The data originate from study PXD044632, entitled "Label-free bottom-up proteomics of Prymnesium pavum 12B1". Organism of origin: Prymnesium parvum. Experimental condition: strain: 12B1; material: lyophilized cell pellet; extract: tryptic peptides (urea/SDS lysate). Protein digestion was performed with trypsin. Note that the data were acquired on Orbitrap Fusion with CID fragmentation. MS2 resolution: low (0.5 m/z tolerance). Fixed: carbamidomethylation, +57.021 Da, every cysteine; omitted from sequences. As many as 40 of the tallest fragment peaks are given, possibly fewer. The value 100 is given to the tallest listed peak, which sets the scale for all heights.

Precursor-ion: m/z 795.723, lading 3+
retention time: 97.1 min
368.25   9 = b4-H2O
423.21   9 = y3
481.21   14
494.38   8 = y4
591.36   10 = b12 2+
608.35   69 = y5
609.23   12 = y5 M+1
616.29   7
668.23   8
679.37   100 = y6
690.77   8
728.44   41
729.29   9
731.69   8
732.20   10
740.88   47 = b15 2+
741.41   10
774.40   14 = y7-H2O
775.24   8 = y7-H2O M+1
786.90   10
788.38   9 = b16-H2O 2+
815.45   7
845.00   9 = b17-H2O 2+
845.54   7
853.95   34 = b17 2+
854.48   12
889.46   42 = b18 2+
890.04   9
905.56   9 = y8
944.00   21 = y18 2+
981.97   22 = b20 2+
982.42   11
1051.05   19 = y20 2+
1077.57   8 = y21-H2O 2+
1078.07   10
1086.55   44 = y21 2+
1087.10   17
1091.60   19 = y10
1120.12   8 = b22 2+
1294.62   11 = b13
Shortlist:
1. NVATISANSDHAIGELIANAM[+15.9949]EK (very high, 99%)
Calculated monoisotopic mass: 2384.1642 Da | Matched intensity: 73% | From protein: Uncharacterized protein (AB1Y20_020733, A0AB34JW33) | Location: 168-190 | Neutral mass: 2384.147 Da